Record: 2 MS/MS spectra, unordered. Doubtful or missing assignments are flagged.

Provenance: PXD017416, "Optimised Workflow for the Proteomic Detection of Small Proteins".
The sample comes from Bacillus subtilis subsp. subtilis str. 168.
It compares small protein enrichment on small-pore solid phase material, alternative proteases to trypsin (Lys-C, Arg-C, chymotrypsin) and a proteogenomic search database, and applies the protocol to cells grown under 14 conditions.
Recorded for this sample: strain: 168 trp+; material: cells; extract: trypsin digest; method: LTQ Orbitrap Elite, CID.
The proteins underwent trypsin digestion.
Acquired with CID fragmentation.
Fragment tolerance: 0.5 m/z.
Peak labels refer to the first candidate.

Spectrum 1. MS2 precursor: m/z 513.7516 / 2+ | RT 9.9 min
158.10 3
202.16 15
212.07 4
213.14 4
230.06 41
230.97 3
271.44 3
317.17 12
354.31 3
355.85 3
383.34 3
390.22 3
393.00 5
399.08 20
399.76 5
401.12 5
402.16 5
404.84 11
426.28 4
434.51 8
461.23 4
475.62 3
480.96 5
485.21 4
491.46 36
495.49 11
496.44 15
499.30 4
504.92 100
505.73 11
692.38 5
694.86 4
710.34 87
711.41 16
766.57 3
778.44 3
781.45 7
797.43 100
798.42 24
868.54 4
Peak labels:
383.34,y3 +HAR
710.34,y6 +PET
355.85,y6++
797.43,y7 +S
399.08,y7++
868.54,y8 +A
230.06,b2 +[Carbamidomethyl]-TA
317.17,b3 +S
781.45,b7
158.10,y1-NH3
692.38,y6-H2O
212.07,b2-H2O
202.16,a2
504.92,prec-H2O++
711.41,y6 isotope
798.42,y7 isotope
Top candidate: [Carbamidomethyl]-TASPETHAR (80%)

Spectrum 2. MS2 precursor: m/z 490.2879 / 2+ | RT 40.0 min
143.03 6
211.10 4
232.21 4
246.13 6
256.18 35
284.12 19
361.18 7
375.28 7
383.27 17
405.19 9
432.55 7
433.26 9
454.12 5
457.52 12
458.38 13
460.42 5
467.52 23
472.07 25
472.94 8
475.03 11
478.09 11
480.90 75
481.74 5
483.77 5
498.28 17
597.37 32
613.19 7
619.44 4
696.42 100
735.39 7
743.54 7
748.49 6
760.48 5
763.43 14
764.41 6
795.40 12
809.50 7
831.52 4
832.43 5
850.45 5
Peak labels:
232.21,y2 +GR
361.18,y3 +E
498.28,y4 +H
597.37,y5 +V
696.42,y6 +V
809.50,y7 +I
405.19,y7++
284.12,b2 +[Carbamidomethyl]-II
383.27,b3 +V
619.44,b5 +VH
748.49,b6 +E
256.18,a2
480.90,prec-H2O++
Top candidate: [Carbamidomethyl]-IIVVHEGR (85%)
Precursor error: +0.2 ppm